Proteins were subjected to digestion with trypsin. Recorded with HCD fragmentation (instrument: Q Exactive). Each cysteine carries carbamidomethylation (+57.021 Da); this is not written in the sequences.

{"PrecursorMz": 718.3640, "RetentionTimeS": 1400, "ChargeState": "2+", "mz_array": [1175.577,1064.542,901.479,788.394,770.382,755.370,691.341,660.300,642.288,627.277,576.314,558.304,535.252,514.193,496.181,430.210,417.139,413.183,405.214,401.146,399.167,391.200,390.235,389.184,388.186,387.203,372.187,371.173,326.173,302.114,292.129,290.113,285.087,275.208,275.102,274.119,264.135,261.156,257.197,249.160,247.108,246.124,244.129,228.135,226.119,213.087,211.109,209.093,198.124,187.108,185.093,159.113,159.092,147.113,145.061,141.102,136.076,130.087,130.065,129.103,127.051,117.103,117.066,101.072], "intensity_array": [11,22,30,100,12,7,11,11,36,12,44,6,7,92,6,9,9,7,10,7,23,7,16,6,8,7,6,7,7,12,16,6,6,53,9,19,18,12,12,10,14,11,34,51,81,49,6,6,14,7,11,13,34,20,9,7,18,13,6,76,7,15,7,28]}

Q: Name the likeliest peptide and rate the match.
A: GSVQYLPDWDKK
Estimated probability: 99%
Lower-ranked matches: none found

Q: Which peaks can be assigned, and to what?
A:
mz,ion
101.072,immonium Q
117.066,a(2)
127.051,b(2)-H2O
129.103,y(1)-H2O
130.087,y(1)-NH3
136.076,immonium Y
145.061,b(2)
147.113,y(1)
159.092,immonium W
159.113,internal SV-CO
185.093,internal PD-CO
187.108,internal SV
213.087,internal PD
226.119,b(3)-H2O
228.135,internal VQ
244.129,b(3)
257.197,y(2)-H2O
264.135,internal QY-CO
274.119,internal DW-CO
275.208,y(2)
292.129,internal QY
302.114,internal DW
326.173,internal LPD
372.187,b(4)
390.235,y(3)
391.200,internal VQY
399.167,internal PDW
405.214,internal QYL
417.139,internal DWD
430.210,internal WDK
514.193,internal PDWD
535.252,b(5)
558.304,y(4)-H2O
576.314,y(4)
642.288,internal PDWDK
691.341,y(5)
770.382,y(6)-H2O
788.394,y(6)
901.479,y(7)
1064.542,y(8)
1175.577,y(9)-NH3

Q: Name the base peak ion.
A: The annotation at m/z 788.394 is y(6), which stands for the last 6 residues (PDWDKK), charge 1+.